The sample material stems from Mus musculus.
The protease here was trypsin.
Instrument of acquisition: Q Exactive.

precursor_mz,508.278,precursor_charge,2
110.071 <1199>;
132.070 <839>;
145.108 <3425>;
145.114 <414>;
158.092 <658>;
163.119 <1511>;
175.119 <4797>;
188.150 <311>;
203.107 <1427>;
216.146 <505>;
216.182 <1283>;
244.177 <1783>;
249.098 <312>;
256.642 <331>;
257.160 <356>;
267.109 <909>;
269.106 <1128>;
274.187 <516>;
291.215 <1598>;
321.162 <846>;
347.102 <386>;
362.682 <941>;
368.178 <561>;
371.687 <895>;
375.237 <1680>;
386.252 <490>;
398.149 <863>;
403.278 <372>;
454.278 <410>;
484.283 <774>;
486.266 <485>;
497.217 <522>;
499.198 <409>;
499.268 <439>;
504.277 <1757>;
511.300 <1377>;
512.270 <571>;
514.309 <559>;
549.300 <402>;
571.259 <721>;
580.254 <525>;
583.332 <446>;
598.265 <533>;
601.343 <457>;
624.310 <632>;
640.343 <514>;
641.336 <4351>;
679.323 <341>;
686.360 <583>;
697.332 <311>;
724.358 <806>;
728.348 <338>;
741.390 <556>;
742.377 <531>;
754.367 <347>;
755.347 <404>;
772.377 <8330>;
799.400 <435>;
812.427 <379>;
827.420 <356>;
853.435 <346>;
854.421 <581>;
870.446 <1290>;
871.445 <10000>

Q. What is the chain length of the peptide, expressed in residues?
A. Residue count: 7.

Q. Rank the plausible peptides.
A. (itraq4)-VMHETVR
Chance of being right: 0.99

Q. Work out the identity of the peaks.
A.
772.377  y6
175.119  y1
641.336  y5
145.108  tag ion
244.177  b1
504.277  y4
375.237  y3
216.182  a1
110.071  imm H
269.106  internal-MH
362.682  b5-H2O++
267.109  internal-HE
371.687  b5++
398.149  internal-MHE
321.162  b4++
724.358  b5-H2O
484.283  a3
158.092  y1-NH3
624.310  y5-NH3
274.187  y2
486.266  y4-H2O
499.268  parent-H2O++
499.198  internal-MHET
755.347  y6-NH3
257.160  y2-NH3
754.367  y6-H2O
249.098  internal-HE-H2O